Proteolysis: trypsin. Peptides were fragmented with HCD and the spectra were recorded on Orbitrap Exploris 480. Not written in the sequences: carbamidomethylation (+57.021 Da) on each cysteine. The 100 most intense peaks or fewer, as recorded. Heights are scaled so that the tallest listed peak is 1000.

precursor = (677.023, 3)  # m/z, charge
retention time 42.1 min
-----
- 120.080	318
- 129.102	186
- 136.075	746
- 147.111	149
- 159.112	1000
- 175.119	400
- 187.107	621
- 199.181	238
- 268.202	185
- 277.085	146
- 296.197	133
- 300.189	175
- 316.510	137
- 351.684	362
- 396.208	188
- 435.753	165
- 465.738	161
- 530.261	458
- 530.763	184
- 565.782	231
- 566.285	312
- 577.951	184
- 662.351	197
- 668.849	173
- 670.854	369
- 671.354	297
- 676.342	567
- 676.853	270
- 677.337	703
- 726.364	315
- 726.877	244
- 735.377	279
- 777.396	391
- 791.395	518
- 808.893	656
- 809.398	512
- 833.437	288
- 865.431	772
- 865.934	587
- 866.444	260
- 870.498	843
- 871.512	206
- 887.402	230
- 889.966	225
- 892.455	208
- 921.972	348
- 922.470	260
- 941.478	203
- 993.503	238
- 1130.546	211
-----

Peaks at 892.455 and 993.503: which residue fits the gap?
Observed difference: 101.048. Matching residue: threonine (T). Residue mass: 101.048.

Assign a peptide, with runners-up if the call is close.
SVILM(ox)EPLHTNQFQSLR
Estimated confidence: 0.99
Alternatives: none in contention

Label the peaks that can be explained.
a2 (159.112) | y14++ (865.431) | y13++ (808.893) | b2 (187.107) | y14++ iso1 (865.934) | y13++ iso1 (809.398) | y1 (175.119) | y11++ (670.854) | y15++ (921.972) | F immonium (120.080) | y12-H2O++ (726.364) | y9++ iso1 (566.285) | y11++ iso1 (671.354) | y14-CH4SO++ (833.437) | y12++ (735.377) | y15++ iso1 (922.470) | y14++ iso2 (866.444) | y8 (993.503) | y9++ (565.782) | y9 (1130.546) | y7 (892.455) | y11-NH3++ (662.351) | b3 (300.189) | int M(ox)E (277.085)

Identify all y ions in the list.
y1, y7, y8, y9, y11, y12, y13, y14 and y15.